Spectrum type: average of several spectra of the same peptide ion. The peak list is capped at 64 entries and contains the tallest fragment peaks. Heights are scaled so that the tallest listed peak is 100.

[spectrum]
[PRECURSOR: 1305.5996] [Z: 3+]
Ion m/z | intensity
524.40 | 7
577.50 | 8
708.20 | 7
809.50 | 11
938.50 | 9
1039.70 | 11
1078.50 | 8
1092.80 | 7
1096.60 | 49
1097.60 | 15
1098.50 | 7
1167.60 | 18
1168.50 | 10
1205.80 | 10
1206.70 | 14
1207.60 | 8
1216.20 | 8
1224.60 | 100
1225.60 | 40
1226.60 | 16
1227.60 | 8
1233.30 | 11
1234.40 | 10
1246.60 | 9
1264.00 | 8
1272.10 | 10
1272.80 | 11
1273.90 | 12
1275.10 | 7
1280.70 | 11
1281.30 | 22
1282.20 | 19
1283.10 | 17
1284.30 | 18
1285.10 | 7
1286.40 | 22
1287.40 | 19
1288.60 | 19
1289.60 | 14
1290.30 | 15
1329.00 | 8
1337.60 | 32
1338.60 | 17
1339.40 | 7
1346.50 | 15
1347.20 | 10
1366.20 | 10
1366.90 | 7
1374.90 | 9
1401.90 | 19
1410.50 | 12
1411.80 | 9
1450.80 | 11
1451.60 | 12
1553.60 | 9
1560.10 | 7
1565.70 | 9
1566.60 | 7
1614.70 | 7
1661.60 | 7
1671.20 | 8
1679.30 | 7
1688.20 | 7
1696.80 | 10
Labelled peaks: 577.50 = y5, 809.50 = y7 +TM, 938.50 = y8 +E, 1096.60 = y10 +GT, 1167.60 = y11 +A, 1224.60 = y12 +G, 1337.60 = y13 +I, 1450.80 = y14 +L, 1565.70 = y15 +D, 1696.80 = y16 +M, 1451.60 = y26^2, 1688.20 = y30^2, 1233.30 = b21^2, 1346.50 = b23^2 +LI, 1374.90 = b24^2 +G, 1410.50 = b25^2 +A, 1553.60 = b28^2 +GTE, 1078.50 = y10-H2O, 1206.70 = y12-H2O, 524.40 = b5-NH3, 1246.60 = b11-H2O, 1280.70 = b22-H2O^2, 1097.60 = y10 13C, 1168.50 = y11 13C, 1225.60 = y12 13C, 1338.60 = y13 13C, 1566.60 = y15 13C
Call: QANNIEQSEYSHENLTC[Carbamidomethyl]SIMDLIGAGTETMSTTLR
Reliability: 90%
Other possibilities: nothing close
Modifications: carbamidomethylation on C17
Elemental formula: C160H260N46O62S3
Calculated mass: 3913.7768 Da
Backbone bonds with an ion: 12 of 34
Protein's organism: Rattus norvegicus
Order taken from the database: Q1-I5, E6-E9, Y10-I19, G26-T27, T29-M30, S31-R35

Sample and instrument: Origin (species): Rattus norvegicus. Fragmentation | CID. The fragment scans are low resolution (about ±0.5 m/z).